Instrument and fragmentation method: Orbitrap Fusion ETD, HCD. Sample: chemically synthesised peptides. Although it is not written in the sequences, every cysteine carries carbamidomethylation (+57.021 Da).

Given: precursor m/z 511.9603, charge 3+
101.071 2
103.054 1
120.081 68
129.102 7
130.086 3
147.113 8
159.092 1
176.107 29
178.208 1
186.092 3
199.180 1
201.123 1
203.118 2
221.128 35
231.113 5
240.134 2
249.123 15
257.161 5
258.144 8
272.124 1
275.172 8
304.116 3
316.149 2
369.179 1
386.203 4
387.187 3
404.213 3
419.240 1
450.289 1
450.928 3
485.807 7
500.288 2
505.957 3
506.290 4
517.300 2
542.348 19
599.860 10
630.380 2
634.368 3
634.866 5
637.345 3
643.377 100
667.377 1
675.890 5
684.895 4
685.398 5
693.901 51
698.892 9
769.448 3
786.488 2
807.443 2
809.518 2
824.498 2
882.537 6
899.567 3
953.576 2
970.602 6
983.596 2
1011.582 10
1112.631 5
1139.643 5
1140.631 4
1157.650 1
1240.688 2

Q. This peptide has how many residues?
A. It has 13 residues.

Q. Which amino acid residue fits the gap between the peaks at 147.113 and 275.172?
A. The gap equals 128.059 and corresponds to glutamine (Q), which has a residue mass of 128.059.

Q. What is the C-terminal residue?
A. Lysine (K).

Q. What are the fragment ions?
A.
- y1 +K, 147.113
- y2 +Q, 275.172
- y3 +E, 404.213
- y4 +L, 517.300
- y5 +L, 630.380
- y6 +R, 786.488
- y7 +L, 899.567
- y7²⁺, 450.289
- y8 +A, 970.602
- y8²⁺, 485.807
- y9²⁺ +I, 542.348
- y10²⁺ +D, 599.860
- y11²⁺ +S, 643.377
- y12²⁺ +T, 693.901
- b2 +FT, 249.123
- y1-H2O, 129.102
- y1-NH3, 130.086
- y2-H2O, 257.161
- y2-NH3, 258.144
- y3-H2O, 386.203
- y3-NH3, 387.187
- y7-NH3, 882.537
- y8-NH3, 953.576
- y11-H2O²⁺, 634.368
- y11-NH3²⁺, 634.866
- y12-H2O²⁺, 684.895
- b2-H2O, 231.113
- a2, 221.128
- p-H2O³⁺, 505.957
- internal TSD, 304.116
- internal SDI, 316.149
- imm Q, 101.071
- imm F, 120.081
- p-H2O³⁺ M+1, 506.290
- y12-H2O²⁺ M+1, 685.398

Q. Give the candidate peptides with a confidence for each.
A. FTSDIALRLLEQK (99%)

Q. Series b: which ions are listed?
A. b2.